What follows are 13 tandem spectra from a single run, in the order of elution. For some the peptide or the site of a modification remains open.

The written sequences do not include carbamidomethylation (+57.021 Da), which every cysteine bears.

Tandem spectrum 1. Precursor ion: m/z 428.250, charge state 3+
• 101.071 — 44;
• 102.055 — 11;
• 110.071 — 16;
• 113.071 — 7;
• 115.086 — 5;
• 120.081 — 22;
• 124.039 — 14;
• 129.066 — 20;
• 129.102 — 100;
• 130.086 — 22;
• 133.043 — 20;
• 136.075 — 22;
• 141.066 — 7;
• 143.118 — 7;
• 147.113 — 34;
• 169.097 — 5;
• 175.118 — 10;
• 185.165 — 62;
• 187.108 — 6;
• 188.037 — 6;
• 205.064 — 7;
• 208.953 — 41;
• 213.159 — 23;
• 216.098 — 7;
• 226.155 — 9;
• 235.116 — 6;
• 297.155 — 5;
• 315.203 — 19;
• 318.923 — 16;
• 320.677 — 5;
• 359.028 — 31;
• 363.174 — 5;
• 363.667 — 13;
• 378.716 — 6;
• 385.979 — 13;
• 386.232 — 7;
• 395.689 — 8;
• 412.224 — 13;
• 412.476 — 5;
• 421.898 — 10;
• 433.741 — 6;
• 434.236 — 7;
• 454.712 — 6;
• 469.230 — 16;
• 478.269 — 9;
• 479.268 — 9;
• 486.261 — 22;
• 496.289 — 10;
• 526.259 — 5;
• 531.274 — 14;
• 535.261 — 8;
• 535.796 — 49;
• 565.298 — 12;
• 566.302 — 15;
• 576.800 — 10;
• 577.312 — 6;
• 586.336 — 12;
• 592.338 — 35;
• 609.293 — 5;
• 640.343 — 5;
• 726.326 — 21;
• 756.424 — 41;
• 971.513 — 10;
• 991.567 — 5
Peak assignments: 147.113 = y1, 531.274 = y5, 756.424 = y7, 378.716 = y7++, 971.513 = y9, 486.261 = y9++, 535.796 = y10++, 592.338 = y11++, 213.159 = b2, 129.102 = y1-H2O, 130.086 = y1-NH3, 433.741 = y8-H2O++, 434.236 = y8-NH3++, 185.165 = a2, 101.071 = imm. Q, 102.055 = imm. E
Shortlist:
1. VLVSQPKPASEK (prob. 99%)

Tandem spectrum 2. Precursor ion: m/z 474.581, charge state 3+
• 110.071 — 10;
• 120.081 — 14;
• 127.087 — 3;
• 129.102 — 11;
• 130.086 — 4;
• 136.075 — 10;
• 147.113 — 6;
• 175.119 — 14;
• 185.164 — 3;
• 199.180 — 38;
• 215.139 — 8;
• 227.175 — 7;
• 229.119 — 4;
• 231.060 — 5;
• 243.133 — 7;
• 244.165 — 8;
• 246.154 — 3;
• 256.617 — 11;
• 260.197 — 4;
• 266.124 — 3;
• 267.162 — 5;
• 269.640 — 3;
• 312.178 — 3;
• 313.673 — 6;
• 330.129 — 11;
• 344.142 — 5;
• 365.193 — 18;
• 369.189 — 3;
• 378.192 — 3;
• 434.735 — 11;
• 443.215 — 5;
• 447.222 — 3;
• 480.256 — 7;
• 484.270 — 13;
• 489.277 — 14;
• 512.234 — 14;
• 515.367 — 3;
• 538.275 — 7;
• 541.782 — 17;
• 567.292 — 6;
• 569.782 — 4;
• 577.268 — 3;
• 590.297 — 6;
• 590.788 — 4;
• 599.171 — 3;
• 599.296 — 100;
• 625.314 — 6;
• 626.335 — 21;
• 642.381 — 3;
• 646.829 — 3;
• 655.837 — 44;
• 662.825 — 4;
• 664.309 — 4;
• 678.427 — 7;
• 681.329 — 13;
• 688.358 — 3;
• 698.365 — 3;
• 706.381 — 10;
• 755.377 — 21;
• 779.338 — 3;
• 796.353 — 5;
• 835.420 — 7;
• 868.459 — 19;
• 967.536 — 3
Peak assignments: 175.119 = y1, 312.178 = y2, 538.275 = y4, 269.640 = y4++, 625.314 = y5, 698.365 = b6, 681.329 = b6-NH3, 110.071 = imm. H, 120.081 = imm. F
Shortlist:
1. VNVHFTVSPEHR (prob. 90%)
Probably co-isolated: IIDDVLEHGKER, charge 3, m/z 475.26; its peaks: 227.175 = b2, 489.277 = y4, 626.335 = y5, 755.377 = y6, 868.459 = y7, 967.536 = y8

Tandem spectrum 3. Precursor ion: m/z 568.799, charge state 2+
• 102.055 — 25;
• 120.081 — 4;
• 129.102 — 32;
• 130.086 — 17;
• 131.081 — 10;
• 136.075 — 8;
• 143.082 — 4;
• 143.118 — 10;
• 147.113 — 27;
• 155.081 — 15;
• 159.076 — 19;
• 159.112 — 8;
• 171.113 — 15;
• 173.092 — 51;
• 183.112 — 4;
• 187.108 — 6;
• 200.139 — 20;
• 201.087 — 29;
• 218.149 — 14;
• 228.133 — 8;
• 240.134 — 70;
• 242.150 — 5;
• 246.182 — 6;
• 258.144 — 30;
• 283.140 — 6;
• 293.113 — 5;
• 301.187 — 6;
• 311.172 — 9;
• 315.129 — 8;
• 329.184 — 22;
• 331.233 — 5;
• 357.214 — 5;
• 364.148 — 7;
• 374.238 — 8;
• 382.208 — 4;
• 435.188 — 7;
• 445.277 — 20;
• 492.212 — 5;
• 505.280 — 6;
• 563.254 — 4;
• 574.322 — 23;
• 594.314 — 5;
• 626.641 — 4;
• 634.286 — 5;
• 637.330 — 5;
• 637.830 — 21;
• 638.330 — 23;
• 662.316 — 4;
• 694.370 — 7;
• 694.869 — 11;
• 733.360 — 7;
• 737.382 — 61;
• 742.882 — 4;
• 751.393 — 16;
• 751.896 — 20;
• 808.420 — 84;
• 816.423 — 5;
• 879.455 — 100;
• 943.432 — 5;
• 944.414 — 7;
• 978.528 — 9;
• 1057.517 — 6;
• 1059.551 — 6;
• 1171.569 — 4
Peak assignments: 147.113 = y1, 246.182 = y2, 374.238 = y3, 445.277 = y4, 574.322 = y5, 737.382 = y6, 808.420 = y7, 879.455 = y8, 978.528 = y9, 159.076 = b2, 258.144 = b3, 329.184 = b4, 129.102 = y1-H2O, 130.086 = y1-NH3, 357.214 = y3-NH3, 240.134 = b3-H2O, 311.172 = b4-H2O, 382.208 = b5-H2O, 131.081 = a2, 301.187 = a4, 143.082 = int AA, 143.118 = int VA-CO, 159.112 = int SV-CO, 171.113 = int VA, 173.092 = int EA-CO, 187.108 = int SV, 200.139 = int QV-CO, 201.087 = int EA, 228.133 = int QV, 242.150 = int VAA, 293.113 = int YE, 364.148 = int AYE, 435.188 = int AAYE, 492.212 = int YEAQ, 102.055 = imm. E, 136.075 = imm. Y
Shortlist:
1. ASVAAYEAQVK (prob. 99%)
Protein's organism: Bacteroides intestinalis

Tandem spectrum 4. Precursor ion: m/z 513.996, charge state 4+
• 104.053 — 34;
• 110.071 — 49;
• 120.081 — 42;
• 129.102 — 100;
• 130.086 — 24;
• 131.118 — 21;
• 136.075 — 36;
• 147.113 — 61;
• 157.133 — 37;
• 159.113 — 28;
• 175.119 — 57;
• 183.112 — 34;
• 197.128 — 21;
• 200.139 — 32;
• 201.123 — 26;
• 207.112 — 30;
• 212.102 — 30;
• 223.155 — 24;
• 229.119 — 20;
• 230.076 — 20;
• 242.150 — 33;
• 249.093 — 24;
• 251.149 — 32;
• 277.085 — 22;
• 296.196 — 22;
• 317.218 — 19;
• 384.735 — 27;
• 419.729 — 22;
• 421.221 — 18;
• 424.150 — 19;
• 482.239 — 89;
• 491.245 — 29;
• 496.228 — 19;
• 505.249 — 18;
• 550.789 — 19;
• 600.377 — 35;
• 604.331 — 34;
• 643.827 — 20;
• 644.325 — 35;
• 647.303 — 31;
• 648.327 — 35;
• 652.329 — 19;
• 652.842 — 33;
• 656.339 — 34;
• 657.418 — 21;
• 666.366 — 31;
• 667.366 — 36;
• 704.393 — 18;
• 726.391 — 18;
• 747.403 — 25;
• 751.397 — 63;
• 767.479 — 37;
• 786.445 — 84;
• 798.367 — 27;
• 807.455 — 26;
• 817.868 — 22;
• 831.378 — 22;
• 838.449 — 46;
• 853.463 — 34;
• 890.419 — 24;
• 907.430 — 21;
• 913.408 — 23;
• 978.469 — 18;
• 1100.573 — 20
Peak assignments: 175.119 = y1, 648.327 = y5, 747.403 = y6, 907.430 = y7, 978.469 = y8, 817.868 = y14++, 647.303 = y17+++, 913.408 = y16-NH3++, 104.053 = imm. M, 110.071 = imm. H
Shortlist:
1. LPAHPEAPMMACVDTEKR (prob. 85%)
Protein's organism: Bacteroides intestinalis

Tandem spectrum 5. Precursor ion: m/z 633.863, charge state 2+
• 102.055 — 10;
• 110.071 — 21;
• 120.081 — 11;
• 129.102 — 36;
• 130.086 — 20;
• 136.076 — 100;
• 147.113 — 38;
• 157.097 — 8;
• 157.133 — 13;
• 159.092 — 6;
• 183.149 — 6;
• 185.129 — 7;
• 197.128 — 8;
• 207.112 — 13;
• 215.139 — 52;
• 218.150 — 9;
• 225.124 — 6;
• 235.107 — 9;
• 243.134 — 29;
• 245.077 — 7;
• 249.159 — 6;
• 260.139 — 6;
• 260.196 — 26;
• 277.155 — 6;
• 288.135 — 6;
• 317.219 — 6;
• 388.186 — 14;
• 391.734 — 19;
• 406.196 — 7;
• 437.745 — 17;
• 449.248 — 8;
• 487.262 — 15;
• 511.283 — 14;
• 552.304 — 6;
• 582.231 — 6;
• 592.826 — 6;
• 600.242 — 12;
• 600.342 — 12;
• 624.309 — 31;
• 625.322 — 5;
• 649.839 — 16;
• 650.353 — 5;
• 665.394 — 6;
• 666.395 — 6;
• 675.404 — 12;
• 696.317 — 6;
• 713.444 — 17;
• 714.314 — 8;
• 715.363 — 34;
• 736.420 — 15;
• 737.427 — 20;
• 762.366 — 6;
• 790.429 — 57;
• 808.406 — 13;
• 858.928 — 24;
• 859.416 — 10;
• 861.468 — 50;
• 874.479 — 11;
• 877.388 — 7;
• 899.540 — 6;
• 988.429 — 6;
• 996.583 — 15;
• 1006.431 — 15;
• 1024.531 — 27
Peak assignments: 487.262 = y5, 600.342 = y6, 713.444 = y7, 899.540 = y9, 996.583 = y10, 157.097 = b2, 650.353 = b7-NH3, 129.102 = a2
Shortlist:
1. GVNPSVIIGTPGR (prob. 90%)

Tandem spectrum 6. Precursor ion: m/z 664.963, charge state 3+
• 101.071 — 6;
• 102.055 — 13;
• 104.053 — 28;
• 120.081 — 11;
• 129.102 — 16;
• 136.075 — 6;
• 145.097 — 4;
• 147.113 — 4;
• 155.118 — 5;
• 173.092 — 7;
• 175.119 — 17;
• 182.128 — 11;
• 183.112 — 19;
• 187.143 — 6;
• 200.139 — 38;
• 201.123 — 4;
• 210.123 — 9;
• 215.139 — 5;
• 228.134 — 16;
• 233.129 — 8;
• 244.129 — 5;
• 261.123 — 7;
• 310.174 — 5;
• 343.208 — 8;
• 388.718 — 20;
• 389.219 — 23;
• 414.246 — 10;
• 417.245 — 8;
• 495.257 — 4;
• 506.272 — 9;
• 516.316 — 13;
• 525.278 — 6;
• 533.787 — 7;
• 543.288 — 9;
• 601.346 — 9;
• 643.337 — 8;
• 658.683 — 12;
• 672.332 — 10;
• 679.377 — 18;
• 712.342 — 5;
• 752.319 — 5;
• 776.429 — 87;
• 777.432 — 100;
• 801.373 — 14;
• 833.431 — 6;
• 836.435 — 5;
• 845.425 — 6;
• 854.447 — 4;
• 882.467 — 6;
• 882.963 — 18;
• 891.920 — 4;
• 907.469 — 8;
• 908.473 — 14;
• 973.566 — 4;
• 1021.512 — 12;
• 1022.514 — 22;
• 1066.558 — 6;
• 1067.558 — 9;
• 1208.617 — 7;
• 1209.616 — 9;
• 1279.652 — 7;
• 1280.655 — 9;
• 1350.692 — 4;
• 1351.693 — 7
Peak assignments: 175.119 = y1, 343.208 = y3, 414.246 = y4, 543.288 = y5, 672.332 = y6, 801.373 = y7, 215.139 = b2, 525.278 = y5-H2O, 187.143 = a2, 102.055 = imm. E, 120.081 = imm. F
Shortlist:
1. ITEDNDFEEVEEEAPAR (prob. 90%)

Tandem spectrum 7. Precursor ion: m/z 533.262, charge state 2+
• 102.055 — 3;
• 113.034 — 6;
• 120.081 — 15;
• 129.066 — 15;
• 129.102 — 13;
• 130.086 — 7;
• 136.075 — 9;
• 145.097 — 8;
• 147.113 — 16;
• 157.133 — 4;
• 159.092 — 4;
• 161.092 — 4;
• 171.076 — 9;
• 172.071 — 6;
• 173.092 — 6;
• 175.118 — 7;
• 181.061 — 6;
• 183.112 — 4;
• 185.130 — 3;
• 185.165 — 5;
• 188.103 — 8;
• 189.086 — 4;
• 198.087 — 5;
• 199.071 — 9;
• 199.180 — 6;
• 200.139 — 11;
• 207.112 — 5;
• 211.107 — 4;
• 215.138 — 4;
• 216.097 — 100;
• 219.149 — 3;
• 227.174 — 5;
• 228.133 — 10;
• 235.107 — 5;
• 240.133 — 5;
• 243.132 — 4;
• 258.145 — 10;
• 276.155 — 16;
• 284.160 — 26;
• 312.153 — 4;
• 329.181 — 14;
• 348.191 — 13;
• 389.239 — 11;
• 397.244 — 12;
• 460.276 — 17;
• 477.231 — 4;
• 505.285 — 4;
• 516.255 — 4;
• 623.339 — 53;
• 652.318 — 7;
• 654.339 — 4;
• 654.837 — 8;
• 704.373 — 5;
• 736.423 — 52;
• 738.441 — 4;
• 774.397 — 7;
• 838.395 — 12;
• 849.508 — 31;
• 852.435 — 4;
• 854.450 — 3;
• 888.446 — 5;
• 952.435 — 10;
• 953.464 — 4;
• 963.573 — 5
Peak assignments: 147.113 = y1, 505.285 = y4, 652.318 = y5, 838.395 = y6, 952.435 = y7, 228.133 = b2, 129.102 = y1-H2O, 130.086 = y1-NH3, 774.397 = y6-CH4SO, 211.107 = b2-NH3, 200.139 = a2, 159.092 = imm. W
Shortlist:
1. INWM(ox)MNIK (prob. 80%)
2. INWMM(ox)NIK (prob. 5%)
Probably co-isolated: TNILYAIEK, charge 2, m/z 532.80; its peaks: 216.097 = b2, 276.155 = y2, 329.181 = b3, 389.239 = y3, 460.276 = y4, 623.339 = y5, 736.423 = y6, 849.508 = y7

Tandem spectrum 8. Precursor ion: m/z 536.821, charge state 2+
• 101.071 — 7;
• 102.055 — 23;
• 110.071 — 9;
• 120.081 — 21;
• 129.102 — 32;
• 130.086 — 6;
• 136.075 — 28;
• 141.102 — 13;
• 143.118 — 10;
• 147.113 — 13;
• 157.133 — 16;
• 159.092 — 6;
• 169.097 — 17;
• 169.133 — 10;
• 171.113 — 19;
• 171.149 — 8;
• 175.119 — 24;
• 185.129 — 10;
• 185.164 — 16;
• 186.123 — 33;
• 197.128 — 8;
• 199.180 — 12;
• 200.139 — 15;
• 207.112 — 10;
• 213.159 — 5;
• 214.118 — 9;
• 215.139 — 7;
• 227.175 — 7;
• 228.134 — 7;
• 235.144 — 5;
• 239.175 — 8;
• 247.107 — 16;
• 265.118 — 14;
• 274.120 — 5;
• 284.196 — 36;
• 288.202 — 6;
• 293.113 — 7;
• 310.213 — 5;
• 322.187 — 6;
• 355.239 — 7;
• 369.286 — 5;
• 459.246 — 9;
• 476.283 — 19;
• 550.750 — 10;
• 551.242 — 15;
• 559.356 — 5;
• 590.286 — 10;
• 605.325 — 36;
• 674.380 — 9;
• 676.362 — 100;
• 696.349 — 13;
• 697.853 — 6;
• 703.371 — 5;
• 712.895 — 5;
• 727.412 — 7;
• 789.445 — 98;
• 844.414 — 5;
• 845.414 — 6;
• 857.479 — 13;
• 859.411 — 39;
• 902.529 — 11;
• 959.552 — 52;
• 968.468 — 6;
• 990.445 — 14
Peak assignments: 175.119 = y1, 476.283 = y4, 605.325 = y5, 676.362 = y6, 789.445 = y7, 902.529 = y8, 959.552 = y9, 171.113 = b2, 284.196 = b3, 143.118 = a2, 102.055 = imm. E
Shortlist:
1. IGILAESLTR (prob. 99%)

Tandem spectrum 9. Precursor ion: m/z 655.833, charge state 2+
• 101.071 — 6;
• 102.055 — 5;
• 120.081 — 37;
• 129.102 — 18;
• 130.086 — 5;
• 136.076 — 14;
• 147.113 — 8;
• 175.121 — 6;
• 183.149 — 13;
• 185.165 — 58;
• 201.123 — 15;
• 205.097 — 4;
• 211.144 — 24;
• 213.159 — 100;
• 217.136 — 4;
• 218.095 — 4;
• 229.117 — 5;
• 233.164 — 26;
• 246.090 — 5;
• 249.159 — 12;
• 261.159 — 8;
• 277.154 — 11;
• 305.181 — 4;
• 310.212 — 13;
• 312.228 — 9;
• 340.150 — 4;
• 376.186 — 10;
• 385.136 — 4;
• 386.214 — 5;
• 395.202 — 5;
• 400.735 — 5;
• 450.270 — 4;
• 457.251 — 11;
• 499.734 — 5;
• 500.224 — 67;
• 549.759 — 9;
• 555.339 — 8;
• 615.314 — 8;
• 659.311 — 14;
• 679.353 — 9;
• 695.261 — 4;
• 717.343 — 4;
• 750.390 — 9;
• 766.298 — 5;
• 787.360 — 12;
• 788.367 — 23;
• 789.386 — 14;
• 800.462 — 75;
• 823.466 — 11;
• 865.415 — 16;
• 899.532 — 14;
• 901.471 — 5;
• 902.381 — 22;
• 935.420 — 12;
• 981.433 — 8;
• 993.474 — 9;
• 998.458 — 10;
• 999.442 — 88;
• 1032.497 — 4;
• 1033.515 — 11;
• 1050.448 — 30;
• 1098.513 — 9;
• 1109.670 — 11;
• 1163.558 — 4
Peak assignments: 175.121 = y1, 395.202 = y3, 679.353 = y6, 750.390 = y7, 865.415 = y8, 993.474 = y9, 205.097 = b2, 101.071 = imm. Q, 120.081 = imm. F, 136.076 = imm. Y
Shortlist:
1. FGLQDAGNIYGR (prob. 90%)
Probably co-isolated: FLDFESDAPNR, charge 2, m/z 655.80; its peaks: 261.159 = b2, 376.186 = b3, 386.214 = y3, 457.251 = y4, 659.311 = y6, 935.420 = y8, 1050.448 = y9

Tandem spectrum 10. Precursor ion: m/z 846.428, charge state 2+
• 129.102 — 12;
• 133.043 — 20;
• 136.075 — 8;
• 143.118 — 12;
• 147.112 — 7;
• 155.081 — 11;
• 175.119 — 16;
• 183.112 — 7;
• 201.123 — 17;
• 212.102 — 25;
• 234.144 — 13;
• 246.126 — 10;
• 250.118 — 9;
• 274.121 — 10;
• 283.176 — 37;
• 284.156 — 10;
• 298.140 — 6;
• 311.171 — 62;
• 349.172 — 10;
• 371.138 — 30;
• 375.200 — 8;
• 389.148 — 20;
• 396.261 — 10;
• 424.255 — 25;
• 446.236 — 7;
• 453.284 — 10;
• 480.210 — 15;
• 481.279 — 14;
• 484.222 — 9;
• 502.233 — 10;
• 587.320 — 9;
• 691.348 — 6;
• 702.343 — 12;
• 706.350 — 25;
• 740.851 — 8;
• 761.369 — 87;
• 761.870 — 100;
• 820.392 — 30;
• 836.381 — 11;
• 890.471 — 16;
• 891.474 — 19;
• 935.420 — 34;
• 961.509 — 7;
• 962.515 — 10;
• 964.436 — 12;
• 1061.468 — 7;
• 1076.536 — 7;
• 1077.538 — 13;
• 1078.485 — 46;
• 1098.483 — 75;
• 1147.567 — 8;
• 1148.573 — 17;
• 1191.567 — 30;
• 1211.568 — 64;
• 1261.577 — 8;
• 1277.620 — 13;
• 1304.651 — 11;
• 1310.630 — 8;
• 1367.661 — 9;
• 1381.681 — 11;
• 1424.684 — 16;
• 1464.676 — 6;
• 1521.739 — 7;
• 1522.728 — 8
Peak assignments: 175.119 = y1, 375.200 = y3, 446.236 = y4, 706.350 = y6, 820.392 = y7, 935.420 = y8, 1098.483 = y9, 1211.568 = y10, 1310.630 = y11, 1367.661 = y12, 1424.684 = y13, 1521.739 = y14, 761.369 = y14++, 481.279 = b6, 143.118 = a2, 453.284 = a6, 212.102 = int PGG, 311.171 = int PGGV, 424.255 = int PGGVI, 587.320 = int PGGVIY, 136.075 = imm. Y, 761.870 = y14++ isotope
Shortlist:
1. GLPGGVIYDNPYAAER (prob. 90%)
Probably co-isolated: EVCLLNQENIMDSK, charge 2, m/z 846.90; its peaks: 147.112 = y1, 234.144 = y2, 349.172 = y3, 389.148 = b3, 480.210 = y4, 502.233 = b4, 836.381 = y7, 964.436 = y8, 1078.485 = y9, 1191.567 = y10, 1304.651 = y11, 1464.676 = y12

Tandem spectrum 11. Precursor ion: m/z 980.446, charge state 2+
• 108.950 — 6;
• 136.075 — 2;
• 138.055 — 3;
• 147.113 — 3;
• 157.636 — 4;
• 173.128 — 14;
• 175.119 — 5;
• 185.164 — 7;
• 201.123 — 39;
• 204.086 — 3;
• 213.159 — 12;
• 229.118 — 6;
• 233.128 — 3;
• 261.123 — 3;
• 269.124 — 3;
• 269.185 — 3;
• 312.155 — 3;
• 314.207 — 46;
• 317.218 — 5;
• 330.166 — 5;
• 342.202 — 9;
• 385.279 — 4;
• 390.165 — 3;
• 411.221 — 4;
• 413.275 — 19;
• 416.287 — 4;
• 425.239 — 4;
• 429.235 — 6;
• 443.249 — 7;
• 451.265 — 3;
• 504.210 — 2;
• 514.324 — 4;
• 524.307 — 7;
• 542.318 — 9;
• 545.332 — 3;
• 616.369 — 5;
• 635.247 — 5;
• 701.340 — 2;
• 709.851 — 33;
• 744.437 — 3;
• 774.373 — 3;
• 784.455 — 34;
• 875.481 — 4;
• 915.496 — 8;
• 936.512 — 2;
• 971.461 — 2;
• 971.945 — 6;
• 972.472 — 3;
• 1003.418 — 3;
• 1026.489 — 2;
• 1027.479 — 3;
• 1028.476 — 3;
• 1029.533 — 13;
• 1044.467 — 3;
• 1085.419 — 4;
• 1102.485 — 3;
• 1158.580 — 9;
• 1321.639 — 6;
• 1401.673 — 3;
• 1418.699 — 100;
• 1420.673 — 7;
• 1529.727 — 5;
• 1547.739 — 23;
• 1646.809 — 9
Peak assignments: 175.119 = y1, 616.369 = y5, 744.437 = y6, 875.481 = y7, 1085.419 = b9, 312.155 = a3, 971.945 = precursor-NH3++
Shortlist:
1. (pyro)-QIDECDNNLMQELAKR (prob. 90%)
Probably co-isolated: TVIVEPYENMPAAEVGLK, charge 2, m/z 980.51; its peaks: 147.113 = y1, 201.123 = b2, 314.207 = b3, 317.218 = y3, 413.275 = b4, 416.287 = y4, 542.318 = b5, 545.332 = y5, 784.455 = y8, 915.496 = y9, 1029.533 = y10, 1158.580 = y11, 1321.639 = y12, 1418.699 = y13, 1547.739 = y14, 1646.809 = y15

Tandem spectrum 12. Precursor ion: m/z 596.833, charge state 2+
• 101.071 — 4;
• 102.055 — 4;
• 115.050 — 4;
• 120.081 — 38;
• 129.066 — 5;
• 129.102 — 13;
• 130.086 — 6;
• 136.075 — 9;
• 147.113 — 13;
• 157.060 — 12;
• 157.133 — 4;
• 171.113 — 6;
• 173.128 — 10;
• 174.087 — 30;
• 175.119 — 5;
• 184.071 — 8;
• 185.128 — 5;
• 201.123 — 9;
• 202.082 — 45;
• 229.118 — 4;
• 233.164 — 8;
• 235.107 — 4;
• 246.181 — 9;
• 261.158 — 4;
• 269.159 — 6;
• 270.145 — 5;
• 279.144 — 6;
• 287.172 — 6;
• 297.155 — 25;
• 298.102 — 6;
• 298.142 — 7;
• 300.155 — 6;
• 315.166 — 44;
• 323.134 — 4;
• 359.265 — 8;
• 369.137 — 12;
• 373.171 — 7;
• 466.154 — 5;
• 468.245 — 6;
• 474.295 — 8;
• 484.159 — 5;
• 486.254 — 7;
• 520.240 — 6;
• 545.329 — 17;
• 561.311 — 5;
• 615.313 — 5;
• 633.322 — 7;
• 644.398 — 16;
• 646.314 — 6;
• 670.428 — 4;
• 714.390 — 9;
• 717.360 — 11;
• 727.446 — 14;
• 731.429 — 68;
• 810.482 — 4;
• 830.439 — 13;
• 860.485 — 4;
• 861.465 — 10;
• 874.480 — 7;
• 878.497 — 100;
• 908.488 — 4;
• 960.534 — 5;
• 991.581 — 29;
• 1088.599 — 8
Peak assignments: 147.113 = y1, 246.181 = y2, 359.265 = y3, 474.295 = y4, 545.329 = y5, 644.398 = y6, 731.429 = y7, 878.497 = y8, 991.581 = y9, 202.082 = b2, 315.166 = b3, 129.102 = y1-H2O, 130.086 = y1-NH3, 860.485 = y8-H2O, 861.465 = y8-NH3, 184.071 = b2-H2O, 297.155 = b3-H2O, 298.142 = b3-NH3, 174.087 = a2, 287.172 = a3, 171.113 = int VA, 173.128 = int SL-CO, 201.123 = int SL, 229.118 = int DI, 233.164 = int LF-CO, 235.107 = int FS, 261.158 = int LF, 300.155 = int ADI, 373.171 = int SVAD, 120.081 = imm. F
Shortlist:
1. NSLFSVADIVK (prob. 99%)

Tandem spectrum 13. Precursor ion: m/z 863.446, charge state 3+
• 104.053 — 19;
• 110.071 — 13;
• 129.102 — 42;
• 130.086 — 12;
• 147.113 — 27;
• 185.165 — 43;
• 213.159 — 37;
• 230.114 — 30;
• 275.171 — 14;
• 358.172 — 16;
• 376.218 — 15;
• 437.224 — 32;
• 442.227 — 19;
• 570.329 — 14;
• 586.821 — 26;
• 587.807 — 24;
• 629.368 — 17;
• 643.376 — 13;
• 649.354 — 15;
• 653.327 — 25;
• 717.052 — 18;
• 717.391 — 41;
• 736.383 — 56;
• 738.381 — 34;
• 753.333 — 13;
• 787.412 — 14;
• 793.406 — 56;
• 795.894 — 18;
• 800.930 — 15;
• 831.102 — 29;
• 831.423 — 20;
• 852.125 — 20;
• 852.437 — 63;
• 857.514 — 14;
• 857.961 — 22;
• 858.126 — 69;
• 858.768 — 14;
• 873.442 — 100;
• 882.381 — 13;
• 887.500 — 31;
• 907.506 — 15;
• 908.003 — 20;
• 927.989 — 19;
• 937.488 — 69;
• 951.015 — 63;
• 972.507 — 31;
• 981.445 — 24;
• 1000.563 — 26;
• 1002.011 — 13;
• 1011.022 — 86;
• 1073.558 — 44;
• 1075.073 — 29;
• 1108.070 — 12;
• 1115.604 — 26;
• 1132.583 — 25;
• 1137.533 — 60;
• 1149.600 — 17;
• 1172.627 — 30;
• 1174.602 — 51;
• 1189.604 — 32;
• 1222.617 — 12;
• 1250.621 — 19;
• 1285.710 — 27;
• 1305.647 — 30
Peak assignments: 147.113 = y1, 857.514 = y8, 800.930 = y16++, 857.961 = y18++, 907.506 = y19++, 951.015 = y20++, 1000.563 = y21++, 129.102 = y1-H2O, 130.086 = y1-NH3, 104.053 = imm. M, 908.003 = y19++ isotope
Shortlist:
1. IDMDNVSVGGSAQTTAALGLGVRPMK (prob. 90%)
Protein's organism: Bacteroides intestinalis
Probably co-isolated: VLNDKFGILDGLMTTVHSTTATQK, charge 3, m/z 864.12; its peaks: 213.159 = b2, 275.171 = y2, 376.218 = y3, 442.227 = b4, 649.354 = y6, 717.391 = b6, 736.383 = y7, 873.442 = y8, 887.500 = b8, 972.507 = y9, 1073.558 = y10, 1115.604 = b10, 1172.627 = b11, 1174.602 = y11, 1285.710 = b12, 1305.647 = y12

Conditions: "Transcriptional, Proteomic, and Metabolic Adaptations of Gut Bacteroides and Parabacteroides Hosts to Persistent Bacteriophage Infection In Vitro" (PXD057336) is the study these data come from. Enzyme used for proteolysis: trypsin. The peptide ions were fragmented by HCD; the mass spectrometer was Orbitrap Exploris 480.